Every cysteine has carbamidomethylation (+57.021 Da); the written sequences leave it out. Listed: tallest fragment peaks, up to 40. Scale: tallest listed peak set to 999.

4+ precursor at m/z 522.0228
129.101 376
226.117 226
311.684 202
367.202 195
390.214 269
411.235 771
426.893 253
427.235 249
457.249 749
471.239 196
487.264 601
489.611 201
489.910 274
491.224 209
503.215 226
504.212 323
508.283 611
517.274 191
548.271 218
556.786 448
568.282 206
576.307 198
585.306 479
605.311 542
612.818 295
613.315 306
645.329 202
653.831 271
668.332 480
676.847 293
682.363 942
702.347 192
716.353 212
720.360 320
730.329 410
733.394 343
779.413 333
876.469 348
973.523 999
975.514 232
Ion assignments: 457.249 is y4; 585.306 is y5; 682.363 is y6; 779.413 is y7; 390.214 is y7^2; 876.469 is y8; 973.523 is y9; 487.264 is y9^2; 612.818 is y12^2; 676.847 is y13^2; 411.235 is b4; 508.283 is b5; 733.394 is b7; 367.202 is b7^2; 975.514 is b10; 556.786 is b11^2; 605.311 is b12^2; 653.831 is b13^2; 226.117 is y2-H2O; 568.282 is y5-NH3; 668.332 is y13-NH3^2; 548.271 is b11-NH3^2; 645.329 is b13-NH3^2; 517.274 is PPPPQ internal; 613.315 is y12^2 M+1
Candidate: KPQGPPQQGGHPPPPQGRPQ 0.99
Modified residues: none
Chemical formula: C91H141N31O26
Intensity explained: 73%
Cleavages seen: 11 of 19
Protein match: Salivary acidic proline-rich phosphoprotein 1/2 (PRH1, P02810)
Organism: Homo sapiens
Measured neutral mass: 2084.062 Da
Order not shown by the fragments: K1-G4, P6-Q7, G17-Q20

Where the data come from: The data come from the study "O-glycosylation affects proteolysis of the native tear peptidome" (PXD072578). In terms of species, the sample is from Homo sapiens. Experimental condition: material: tear fluid; extract: endogenous peptides (10 kDa filtrate). Enzyme field: none; sample not digested. The instrument in this experiment was Orbitrap Eclipse; ions were fragmented by HCD.